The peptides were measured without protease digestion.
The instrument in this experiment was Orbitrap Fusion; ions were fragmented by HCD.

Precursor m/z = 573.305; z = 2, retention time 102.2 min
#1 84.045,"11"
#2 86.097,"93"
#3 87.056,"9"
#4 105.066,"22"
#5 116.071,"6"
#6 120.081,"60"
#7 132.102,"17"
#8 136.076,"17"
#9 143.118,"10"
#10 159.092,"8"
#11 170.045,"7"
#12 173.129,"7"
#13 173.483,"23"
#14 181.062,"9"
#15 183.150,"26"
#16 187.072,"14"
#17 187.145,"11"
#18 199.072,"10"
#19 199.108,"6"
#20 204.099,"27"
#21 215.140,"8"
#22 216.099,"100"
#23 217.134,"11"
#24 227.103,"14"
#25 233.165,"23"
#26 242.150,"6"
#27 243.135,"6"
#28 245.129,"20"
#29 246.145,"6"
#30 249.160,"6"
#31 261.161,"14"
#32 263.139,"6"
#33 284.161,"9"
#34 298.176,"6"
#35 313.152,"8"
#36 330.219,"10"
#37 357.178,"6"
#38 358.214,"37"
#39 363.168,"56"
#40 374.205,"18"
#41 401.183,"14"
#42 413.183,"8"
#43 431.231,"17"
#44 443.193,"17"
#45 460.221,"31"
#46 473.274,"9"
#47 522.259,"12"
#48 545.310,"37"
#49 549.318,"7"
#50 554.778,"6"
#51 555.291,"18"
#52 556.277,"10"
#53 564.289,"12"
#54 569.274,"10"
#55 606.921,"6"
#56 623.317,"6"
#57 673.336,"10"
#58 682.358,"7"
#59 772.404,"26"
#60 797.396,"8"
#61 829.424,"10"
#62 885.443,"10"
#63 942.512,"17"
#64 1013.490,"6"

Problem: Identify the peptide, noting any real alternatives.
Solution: FLPEWVGINA
Probability correct: 0.99

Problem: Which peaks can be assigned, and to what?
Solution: 84.05 -> imm(E-H2O), 86.10 -> imm(L/I), 87.06 -> imm(N), 120.08 -> imm(F), 159.09 -> imm(W), 187.07 -> y2-NH3, 204.10 -> y2, 233.17 -> a2, 261.16 -> b2, 330.22 -> a3, 357.18 -> y4-NH3, 358.21 -> b3, 374.21 -> y4, 413.18 -> internal-PEW, 473.27 -> y5, 569.27 -> internal-PEWVG, 673.34 -> b5, 682.36 -> internal-PEWVGI, 772.40 -> b6, 829.42 -> b7, 885.44 -> y8, 942.51 -> b8

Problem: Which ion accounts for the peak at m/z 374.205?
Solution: m/z 374.205 is identified as y4, representing the last 4 residues (GINA), charge 1+.

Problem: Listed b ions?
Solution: b2, b3, b5, b6, b7 and b8.

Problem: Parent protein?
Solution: Galactoside alpha-(1,2)-fucosyltransferase 1 (FUT1, P19526), residues 345 to 354.

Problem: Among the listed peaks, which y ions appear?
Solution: y2, y4, y5 and y8.